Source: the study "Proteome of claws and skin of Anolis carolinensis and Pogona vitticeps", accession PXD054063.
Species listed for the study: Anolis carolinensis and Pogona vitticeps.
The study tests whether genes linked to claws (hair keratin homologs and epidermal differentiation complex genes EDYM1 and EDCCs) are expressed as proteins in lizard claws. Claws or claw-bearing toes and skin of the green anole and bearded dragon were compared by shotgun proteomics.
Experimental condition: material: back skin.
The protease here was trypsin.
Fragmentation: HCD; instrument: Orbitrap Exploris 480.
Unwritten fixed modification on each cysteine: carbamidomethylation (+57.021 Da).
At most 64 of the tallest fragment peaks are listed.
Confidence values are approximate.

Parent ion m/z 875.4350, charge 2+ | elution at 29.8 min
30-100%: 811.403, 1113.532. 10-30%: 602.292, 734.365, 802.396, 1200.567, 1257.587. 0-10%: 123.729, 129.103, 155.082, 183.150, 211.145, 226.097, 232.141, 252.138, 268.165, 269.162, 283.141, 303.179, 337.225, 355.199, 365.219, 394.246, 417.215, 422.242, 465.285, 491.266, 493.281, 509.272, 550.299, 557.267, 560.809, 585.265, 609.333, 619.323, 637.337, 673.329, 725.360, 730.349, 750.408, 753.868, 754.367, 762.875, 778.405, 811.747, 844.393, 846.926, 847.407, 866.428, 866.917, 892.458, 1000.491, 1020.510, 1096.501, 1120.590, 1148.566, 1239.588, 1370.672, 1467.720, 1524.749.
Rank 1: GAPGPIGSP(+15.99)GVNGAP(+15.99)GEAGR [0.75]
What each peak is:
155.082  int(PG)
183.150  int(PI-CO)
211.145  int(PI)
232.141  y2
252.138  int(PGP)
268.165  int(GPI)
283.141  b4
303.179  y3
355.199  int(PIGS)
365.219  int(PGPI)
422.242  int(PGPIG)
465.285  a6
493.281  b6
509.272  int(PGPIGS)
550.299  b7
557.267  y12^2
585.265  y6-NH3
602.292  y6
619.323  b8-H2O
637.337  b8
673.329  y7
725.360  y16-H2O^2
730.349  y8
734.365  y16^2
753.868  y17-H2O^2
754.367  y17-NH3^2
762.875  y17^2
802.396  y18-H2O^2
811.403  y18^2
844.393  y9
846.926  y19^2
866.428  p-H2O^2
866.917  p-NH3^2
1000.491  y11
1020.510  b12
1096.501  y12-NH3
1113.532  y12
1148.566  b14
1200.567  y13
1239.588  y14-H2O
1257.587  y14
1370.672  y15
1467.720  y16
1524.749  y17